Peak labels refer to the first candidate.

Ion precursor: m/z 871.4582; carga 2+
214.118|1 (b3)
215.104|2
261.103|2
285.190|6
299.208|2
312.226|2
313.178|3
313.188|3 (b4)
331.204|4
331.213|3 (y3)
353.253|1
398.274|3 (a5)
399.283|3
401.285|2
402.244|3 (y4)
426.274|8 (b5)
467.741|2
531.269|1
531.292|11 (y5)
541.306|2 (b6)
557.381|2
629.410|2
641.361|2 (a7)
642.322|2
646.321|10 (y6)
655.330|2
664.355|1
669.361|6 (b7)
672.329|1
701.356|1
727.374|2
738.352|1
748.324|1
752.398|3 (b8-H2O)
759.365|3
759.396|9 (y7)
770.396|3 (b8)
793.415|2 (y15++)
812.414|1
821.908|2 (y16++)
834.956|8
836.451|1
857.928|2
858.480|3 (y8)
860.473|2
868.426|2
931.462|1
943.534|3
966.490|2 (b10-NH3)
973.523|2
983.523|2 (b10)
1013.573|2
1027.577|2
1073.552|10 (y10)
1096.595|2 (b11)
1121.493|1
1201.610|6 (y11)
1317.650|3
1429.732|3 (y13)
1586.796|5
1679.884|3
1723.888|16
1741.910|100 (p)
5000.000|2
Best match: VGGVLDQTNVLDEAGVR
Conf.: 99%
Mods: none
Calculated mass: 1740.9006 Da
Share of listed intensity explained: 65%
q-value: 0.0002
Species: Caulobacter vibrioides

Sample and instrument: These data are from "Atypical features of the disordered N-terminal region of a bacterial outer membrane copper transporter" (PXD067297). Taxon: Caulobacter vibrioides NA1000. Enzyme used for proteolysis: trypsin. The mass spectrometer used for acquisition was timsTOF Pro.